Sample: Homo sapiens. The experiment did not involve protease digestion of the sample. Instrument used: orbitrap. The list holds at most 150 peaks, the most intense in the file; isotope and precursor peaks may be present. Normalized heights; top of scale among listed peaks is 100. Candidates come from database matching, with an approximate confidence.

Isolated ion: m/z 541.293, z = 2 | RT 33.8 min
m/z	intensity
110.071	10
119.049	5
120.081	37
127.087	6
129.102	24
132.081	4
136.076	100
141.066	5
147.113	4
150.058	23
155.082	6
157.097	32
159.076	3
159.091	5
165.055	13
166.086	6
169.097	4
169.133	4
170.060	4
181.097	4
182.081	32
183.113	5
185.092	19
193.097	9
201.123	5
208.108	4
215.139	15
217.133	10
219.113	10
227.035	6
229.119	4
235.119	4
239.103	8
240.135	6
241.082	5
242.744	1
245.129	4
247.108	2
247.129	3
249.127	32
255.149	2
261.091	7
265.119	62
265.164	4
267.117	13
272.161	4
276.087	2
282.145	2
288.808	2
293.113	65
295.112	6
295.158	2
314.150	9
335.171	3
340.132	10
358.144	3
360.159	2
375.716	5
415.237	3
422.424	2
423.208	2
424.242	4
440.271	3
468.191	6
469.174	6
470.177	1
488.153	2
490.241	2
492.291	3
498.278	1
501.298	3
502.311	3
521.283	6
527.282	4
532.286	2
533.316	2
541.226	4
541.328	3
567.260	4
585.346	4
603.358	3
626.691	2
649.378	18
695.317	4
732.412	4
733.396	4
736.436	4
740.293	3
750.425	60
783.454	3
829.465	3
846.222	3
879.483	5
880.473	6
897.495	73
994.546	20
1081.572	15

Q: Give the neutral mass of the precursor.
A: Using (m/z − 1.00728) × 2, the mass is 1080.571 Da.

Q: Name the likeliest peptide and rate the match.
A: SPFTKRQAF
Probability: 0.99
Lower-ranked matches: none

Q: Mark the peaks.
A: 897.50 -> y(7); 750.43 -> y(6); 120.08 -> Imm-F; 157.10 -> a(2); 994.55 -> y(8); 185.09 -> b(2); 649.38 -> y(5); 1081.57 -> precursor; 219.11 -> y(2)-H2O; 314.15 -> b(3)-H2O; 166.09 -> y(1); 880.47 -> y(7)-NH3; 521.28 -> y(4); 375.72 -> y(6)++; 879.48 -> y(7)-H2O; 732.41 -> y(6)-H2O; 733.40 -> y(6)-NH3; 532.29 -> precursor-H2O++; 533.32 -> internal FTKR